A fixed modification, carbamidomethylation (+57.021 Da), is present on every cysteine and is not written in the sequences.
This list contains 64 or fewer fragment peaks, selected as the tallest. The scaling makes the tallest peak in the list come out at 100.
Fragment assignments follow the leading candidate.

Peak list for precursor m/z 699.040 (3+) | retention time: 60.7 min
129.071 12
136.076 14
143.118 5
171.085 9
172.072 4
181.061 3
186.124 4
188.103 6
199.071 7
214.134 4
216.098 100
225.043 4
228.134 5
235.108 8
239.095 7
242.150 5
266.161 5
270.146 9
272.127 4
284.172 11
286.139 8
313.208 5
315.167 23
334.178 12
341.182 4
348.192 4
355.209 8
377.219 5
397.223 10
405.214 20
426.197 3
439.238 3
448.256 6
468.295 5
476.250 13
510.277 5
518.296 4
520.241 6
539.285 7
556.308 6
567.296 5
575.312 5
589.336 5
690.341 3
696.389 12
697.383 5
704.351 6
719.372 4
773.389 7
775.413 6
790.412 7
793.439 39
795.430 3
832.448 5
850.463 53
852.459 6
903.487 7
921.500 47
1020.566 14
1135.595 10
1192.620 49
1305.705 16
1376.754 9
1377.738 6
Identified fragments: 284.172: y2; 355.209: y3; 468.295: y4; 696.389: y6; 793.439: y7; 397.223: y7 2+; 850.463: y8; 921.500: y9; 1020.566: y10; 1135.595: y11; 1192.620: y12; 1305.705: y13; 1376.754: y14; 216.098: b2; 315.167: b3; 556.308: b6; 719.372: b7; 790.412: b8; 903.487: b9; 266.161: y2-H2O; 199.071: b2-NH3; 426.197: b5-NH3; 539.285: b6-NH3; 773.389: b8-NH3; 188.103: a2; 228.134: VAG internal; 235.108: YA internal; 242.150: AGI internal; 272.127: GDV internal; 286.139: IGD internal; 334.178: GIY internal; 348.192: IYA internal; 405.214: AGIY internal; 439.238: PPML internal; 510.277: PPMLA internal; 136.076: imm. Y
Matches:
#1 TNVAGIYAIGDVAGPPMLAHK (secure)
Modified residues: none; Matched intensity: 78%; Cleavages seen: 15 of 20; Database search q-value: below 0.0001; Protein's organism: Brucella abortus; Measured neutral mass: 2094.098 Da; Stretches of unproven order: T1-N2, A4-I6, P16-M17, H20-K21

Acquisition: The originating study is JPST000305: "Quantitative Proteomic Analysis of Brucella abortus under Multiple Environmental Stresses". Species: Brucella abortus. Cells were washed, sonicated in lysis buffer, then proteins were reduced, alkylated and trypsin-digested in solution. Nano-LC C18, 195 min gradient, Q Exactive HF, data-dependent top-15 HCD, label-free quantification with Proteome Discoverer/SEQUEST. Sample conditions: strain: 104-M; material: cells. Digestion was done with trypsin.